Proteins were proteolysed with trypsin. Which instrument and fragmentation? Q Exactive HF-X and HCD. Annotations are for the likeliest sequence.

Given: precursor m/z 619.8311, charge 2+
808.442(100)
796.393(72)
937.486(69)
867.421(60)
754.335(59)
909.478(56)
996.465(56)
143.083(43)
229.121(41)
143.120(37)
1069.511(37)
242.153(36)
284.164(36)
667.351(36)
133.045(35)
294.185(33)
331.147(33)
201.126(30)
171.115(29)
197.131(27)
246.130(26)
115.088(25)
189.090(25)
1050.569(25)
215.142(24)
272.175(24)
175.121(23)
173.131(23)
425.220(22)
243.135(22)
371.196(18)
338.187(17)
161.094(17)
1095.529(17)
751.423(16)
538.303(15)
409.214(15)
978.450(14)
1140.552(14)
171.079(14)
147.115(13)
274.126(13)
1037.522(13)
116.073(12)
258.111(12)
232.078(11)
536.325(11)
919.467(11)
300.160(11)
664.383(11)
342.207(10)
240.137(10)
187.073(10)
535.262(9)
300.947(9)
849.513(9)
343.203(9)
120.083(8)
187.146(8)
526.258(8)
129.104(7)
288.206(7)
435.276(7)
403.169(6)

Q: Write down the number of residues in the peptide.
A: Residue count: 11.

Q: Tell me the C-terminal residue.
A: R = arginine.

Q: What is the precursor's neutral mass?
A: Result 1237.648 Da; calc: (m/z − 1.00728) × 2.

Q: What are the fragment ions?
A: 175.12 y1 +R, 288.21 y2 +L, 435.28 y3 +F, 536.33 y4 +T, 664.38 y5 +Q, 751.42 y6 +S, 808.44 y7 +G, 937.49 y8 +E, 1050.57 y9 +L, 189.09 b2 +ST, 919.47 y8-H2O, 171.08 b2-H2O, 284.16 b3-H2O, 161.09 a2, 300.16 internal LEG, 120.08 Imm-F

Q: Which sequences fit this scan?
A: STLEGSQTFLR
Posterior probability: 0.99